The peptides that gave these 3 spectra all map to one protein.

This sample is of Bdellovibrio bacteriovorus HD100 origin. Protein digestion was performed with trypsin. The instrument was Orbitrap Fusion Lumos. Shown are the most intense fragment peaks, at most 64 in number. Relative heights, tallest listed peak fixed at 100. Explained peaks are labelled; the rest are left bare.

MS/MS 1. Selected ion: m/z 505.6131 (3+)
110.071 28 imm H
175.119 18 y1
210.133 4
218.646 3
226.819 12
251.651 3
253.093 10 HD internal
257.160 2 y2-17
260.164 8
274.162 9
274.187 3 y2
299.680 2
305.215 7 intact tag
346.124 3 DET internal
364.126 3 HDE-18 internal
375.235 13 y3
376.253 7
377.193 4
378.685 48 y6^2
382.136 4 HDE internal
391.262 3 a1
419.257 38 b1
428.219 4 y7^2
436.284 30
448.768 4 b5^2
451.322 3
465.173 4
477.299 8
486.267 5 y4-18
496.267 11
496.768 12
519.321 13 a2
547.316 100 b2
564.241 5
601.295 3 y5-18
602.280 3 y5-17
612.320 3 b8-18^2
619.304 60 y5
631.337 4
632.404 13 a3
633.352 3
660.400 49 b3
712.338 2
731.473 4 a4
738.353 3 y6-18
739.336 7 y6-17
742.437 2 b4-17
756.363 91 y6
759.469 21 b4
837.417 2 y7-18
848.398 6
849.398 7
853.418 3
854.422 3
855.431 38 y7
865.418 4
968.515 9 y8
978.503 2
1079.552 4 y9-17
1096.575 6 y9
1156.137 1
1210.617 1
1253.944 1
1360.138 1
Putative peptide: (+304.21)-NQLVHDETVR
Probability: 0.99
Not ruled out: none found

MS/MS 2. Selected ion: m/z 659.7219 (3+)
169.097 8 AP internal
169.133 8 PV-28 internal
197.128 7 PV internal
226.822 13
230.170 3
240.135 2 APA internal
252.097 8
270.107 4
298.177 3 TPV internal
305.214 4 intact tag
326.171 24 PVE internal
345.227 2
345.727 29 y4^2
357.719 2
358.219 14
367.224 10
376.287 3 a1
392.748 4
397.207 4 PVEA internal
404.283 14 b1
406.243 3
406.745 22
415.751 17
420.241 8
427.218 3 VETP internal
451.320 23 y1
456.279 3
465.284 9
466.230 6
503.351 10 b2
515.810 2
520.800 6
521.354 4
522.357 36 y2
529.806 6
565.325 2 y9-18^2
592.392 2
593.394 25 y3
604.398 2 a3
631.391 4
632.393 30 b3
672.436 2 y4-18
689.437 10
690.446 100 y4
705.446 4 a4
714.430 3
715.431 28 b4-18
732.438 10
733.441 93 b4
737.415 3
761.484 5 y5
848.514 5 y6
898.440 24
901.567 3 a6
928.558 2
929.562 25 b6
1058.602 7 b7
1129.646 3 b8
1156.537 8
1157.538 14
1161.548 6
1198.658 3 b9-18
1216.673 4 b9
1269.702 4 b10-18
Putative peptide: (+304.21)-VVETPVEASAPAAK(+304.21)
Probability: 0.99
Not ruled out: none found

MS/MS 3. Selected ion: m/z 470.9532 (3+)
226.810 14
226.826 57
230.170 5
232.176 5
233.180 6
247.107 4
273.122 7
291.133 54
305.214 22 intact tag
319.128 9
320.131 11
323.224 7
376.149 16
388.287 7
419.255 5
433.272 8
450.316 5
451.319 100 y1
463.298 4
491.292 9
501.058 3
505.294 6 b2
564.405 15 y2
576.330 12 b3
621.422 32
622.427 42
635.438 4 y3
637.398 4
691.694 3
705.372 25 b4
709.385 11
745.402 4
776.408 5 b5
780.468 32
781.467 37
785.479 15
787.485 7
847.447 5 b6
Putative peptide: (+304.21)-EAAEAALK(+304.21)
Probability: 0.99
Not ruled out: none found

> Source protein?
histidine kinase (cheA, Q6MHS1).

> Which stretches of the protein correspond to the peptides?
EAAEAALK (188-195), VVETPVEASAPAAK (218-231), NQLVHDETVR (286-295).

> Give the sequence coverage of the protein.
The coverage comes to 32 of 671 residues, or 5%.